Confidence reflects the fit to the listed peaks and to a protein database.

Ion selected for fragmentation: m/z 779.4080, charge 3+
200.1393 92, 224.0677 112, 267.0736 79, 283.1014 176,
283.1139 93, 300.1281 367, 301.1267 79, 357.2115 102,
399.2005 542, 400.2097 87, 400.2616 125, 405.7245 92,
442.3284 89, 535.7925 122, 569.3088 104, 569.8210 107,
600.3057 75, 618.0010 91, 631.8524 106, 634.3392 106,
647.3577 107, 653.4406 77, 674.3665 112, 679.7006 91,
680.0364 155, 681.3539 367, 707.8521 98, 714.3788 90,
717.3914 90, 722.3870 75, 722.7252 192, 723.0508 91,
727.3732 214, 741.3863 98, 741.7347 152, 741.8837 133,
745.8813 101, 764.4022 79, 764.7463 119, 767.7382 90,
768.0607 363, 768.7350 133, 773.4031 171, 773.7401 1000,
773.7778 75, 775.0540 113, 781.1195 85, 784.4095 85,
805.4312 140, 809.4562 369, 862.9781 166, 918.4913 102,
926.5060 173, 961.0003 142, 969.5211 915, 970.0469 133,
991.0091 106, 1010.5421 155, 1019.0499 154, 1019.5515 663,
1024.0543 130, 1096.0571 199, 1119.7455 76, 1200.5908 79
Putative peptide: NGQVSQLKSQESQIKSYGQVK (fairly confident)
Modified residues: none
Chemical formula: C99H166N30O35
Error: -4.7 ppm
Bond coverage: 10 of 20
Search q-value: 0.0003
Order not shown by the fragments: N1-G2, S5-L7, S9-Q10, S12-Q13, S16-K21
Assigned peaks:
- 681.3539: y6
- 809.4562: y7
- 569.3088: y10^2+
- 741.3863: y13^2+
- 805.4312: y14^2+
- 969.5211: y17^2+
- 1019.0499: y18^2+
- 722.3870: y19^3+
- 300.1281: b3
- 399.2005: b4
- 727.3732: b7
- 535.7925: b10^2+
- 600.3057: b11^2+
- 707.8521: b13^2+
- 764.4022: b14^2+
- 357.2115: y3-17
- 961.0003: y17-17^2+
- 1010.5421: y18-17^2+
- 283.1014: b3-17
- 773.4031: parent-18^3+
- 773.7401: parent-17^3+
- 741.8837: y13^2+ 13C

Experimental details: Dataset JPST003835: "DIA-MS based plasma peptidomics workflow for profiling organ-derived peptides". Sample source (organism): Mus musculus. Sample details: material: muscle; extract: endogenous peptide extract. The peptides went into the measurement without being digested by a protease. Recorded on timsTOF HT.